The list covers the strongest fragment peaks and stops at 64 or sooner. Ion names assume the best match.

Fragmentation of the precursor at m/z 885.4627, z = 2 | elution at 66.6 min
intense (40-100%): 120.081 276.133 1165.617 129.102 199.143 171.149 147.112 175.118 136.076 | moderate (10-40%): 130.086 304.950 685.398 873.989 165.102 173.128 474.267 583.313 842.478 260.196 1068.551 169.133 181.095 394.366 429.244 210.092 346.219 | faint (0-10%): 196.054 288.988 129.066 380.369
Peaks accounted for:
- 147.112: y1+
- 260.196: y2+
- 1165.617: y10+
- 583.313: y10++
- 199.143: b2+
- 474.267: b4+
- 129.102: y1-H2O+
- 130.086: y1-NH3+
- 171.149: a2+
- 276.133: FQ internal
- 120.081: imm. F
Likeliest peptide: VVFQMPHQEIVDSLK (very high)
Mods: none
Calculated mass: 1768.9182 Da
Precursor mass error: -4.1 ppm
Intensity explained: 66%
Cleavages seen: 5 of 14
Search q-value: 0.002
Source protein: Piwi-like protein 2 (Piwil2, Q8CDG1)
Protein positions: 773-787
Precursor neutral mass: 1768.911 Da
Order not fixed by the main ion series: F3-Q4, P6-S13

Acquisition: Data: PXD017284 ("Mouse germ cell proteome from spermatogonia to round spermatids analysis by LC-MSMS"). Taxonomy: Mus musculus. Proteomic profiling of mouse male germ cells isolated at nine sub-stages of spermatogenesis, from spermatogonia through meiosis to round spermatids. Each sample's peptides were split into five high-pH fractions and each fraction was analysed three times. Peptides were generated by digestion with trypsin. Spectra from Q Exactive HF, fragmentation method HCD.